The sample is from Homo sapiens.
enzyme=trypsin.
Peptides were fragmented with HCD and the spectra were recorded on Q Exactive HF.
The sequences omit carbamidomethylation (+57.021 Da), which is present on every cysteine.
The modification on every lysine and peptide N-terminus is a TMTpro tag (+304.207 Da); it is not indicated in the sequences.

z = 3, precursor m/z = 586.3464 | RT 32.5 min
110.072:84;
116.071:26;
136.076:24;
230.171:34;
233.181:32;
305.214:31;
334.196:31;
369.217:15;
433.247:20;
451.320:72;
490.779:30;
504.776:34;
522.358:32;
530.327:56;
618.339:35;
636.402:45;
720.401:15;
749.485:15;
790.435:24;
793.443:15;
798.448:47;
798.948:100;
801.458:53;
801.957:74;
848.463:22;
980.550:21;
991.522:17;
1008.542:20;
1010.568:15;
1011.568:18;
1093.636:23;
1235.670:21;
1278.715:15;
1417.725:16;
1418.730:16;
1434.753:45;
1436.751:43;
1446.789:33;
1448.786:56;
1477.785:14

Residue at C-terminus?
Lysine, written K.

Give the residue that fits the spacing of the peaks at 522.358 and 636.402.
For a gap of 114.044, the match is asparagine (N), with residue mass 114.043.

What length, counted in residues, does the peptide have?
9 amino acid residues.

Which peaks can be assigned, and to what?
451.320 is y1 +K | 522.358 is y2 +A | 636.402 is y3 +N | 749.485 is y4 +I | 369.217 is b3²⁺ +RFE | 433.247 is b4²⁺ +Q | 1008.542 is b5 +E(me) | 504.776 is b5²⁺ | 1235.670 is b7 +IN | 618.339 is b7²⁺ | 720.401 is b3-NH3 | 848.463 is b4-NH3 | 991.522 is b5-NH3 | 980.550 is a5 | 305.214 is whole tag

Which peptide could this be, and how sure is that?
RFEQE(me)INAK
Estimated probability: 90%

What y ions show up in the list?
y1, y2, y3 and y4.

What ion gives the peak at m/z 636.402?
The annotation at m/z 636.402 is y3, which stands for the last 3 residues (NAK), charge 1+.